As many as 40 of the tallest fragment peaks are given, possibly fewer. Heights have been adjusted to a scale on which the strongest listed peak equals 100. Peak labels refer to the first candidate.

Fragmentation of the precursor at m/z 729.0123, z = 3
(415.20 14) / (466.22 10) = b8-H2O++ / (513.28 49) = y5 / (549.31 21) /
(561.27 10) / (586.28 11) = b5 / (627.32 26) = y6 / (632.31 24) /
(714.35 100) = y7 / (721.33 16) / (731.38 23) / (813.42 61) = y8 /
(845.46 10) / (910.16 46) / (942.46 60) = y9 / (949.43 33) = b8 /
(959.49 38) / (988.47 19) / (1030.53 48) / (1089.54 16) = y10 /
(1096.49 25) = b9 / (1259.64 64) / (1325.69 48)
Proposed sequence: NKDDIFSEFFEVSNPSGPR
Estimated probability: 90%
Mass error: +1.2 ppm
Explained intensity: 51%
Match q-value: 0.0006
Protein's organism: Arabidopsis thaliana
Neutral mass: 2184.015 Da
Order not shown by the fragments: N1-I5, F6-E8, P15-R19
Looks chimeric with: VVDLADIVANNWK (2+), giving y4 561.27, y5 632.31, y6 731.38, y9 1030.53

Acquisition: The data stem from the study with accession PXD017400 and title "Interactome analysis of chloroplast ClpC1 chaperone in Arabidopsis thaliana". organism=Arabidopsis thaliana. Experimental condition: material: rosette leaf, StrepTactin affinity eluate. The proteins were cleaved with trypsin. Recorded on Q Exactive.